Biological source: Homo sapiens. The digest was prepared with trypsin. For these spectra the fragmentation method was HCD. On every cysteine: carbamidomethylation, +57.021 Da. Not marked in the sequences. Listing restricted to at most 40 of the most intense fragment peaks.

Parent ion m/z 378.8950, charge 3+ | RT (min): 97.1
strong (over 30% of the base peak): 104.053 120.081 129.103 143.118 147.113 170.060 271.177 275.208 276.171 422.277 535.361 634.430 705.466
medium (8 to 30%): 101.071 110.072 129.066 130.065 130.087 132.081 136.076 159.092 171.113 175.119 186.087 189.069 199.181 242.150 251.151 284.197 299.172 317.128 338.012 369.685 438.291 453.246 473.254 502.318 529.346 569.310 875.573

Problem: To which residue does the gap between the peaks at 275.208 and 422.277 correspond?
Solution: The two peaks differ by 147.069; this matches phenylalanine (F), residue mass 147.068.

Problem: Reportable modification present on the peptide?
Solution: No, none to report.

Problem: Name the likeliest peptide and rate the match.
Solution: MGAGIAVLFKK
Posterior probability: 0.99

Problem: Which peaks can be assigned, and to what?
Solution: internal GA-CO at 101.07, imm M at 104.05, imm F at 120.08, internal GA at 129.07, y1-H2O at 129.10, y1-NH3 at 130.09, internal GI-CO at 143.12, y1 at 147.11, internal GI at 171.11, internal GAG at 186.09, b2 at 189.07, internal AGI at 242.15, y2 at 275.21, internal FK at 276.17, internal IAV at 284.20, internal GAGI at 299.17, b4 at 317.13, y3 at 422.28, y8^2 at 438.29, y10^2 at 502.32, y4 at 535.36, y5 at 634.43, y6 at 705.47, y8 at 875.57

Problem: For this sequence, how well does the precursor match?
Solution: We calculate m/z 378.8950, so the error is +0.1 ppm.